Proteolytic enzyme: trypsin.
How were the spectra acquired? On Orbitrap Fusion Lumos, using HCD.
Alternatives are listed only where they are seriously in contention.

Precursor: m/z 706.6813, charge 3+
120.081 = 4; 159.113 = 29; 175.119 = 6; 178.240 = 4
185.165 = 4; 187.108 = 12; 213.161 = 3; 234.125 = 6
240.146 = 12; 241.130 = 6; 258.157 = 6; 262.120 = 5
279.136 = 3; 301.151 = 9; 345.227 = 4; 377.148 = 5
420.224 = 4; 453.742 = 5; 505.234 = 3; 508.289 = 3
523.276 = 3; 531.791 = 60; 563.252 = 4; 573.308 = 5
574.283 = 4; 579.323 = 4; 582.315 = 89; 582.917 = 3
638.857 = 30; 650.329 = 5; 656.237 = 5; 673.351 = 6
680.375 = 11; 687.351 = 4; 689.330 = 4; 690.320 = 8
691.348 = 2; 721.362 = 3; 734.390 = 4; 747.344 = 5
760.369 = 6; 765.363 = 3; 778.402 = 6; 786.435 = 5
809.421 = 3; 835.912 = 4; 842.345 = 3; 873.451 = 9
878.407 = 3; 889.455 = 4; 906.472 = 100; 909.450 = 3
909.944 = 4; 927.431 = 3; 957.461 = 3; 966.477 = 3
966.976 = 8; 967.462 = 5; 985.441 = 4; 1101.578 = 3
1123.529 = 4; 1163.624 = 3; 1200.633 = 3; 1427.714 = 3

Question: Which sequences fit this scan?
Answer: SVNFDKC(triox)ITRPETAYGLR (90%)

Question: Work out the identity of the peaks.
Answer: imm F (120.081), a2 (159.113), y1 (175.119), b2 (187.108), int. NF-CO (234.125), int. TR-H2O (240.146), int. TR (258.157), int. NF (262.120), b3 (301.151), y3 (345.227), int. NFD (377.148), y8^2+ (453.742), y4 (508.289), y9-NH3^2+ (523.276), y9^2+ (531.791), b5 (563.252), y10-H2O^2+ (573.308), y5 (579.323), y10^2+ (582.315), y11^2+ (638.857), y6 (680.375), b6 (691.348), y13^2+ (778.402), y7 (809.421), y14^2+ (835.912), b7 (842.345), b15-H2O^2+ (878.407), y8-NH3 (889.455), y8 (906.472), y15^2+ (909.450), y15^2+ iso1 (909.944), y16-H2O^2+ (957.461), y16^2+ (966.477), y10 (1163.624), y12 (1427.714)

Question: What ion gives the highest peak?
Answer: The signal at m/z 906.472 corresponds to y8, namely the last 8 residues (PETAYGLR), charge 1+.

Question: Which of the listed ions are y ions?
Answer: y1, y3, y4, y5, y6, y7, y8, y9, y10, y11, y12, y13, y14, y15 and y16.

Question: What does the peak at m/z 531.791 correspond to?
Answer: It is y9^2+ at m/z 531.791: the last 9 residues (RPETAYGLR), charge 2+.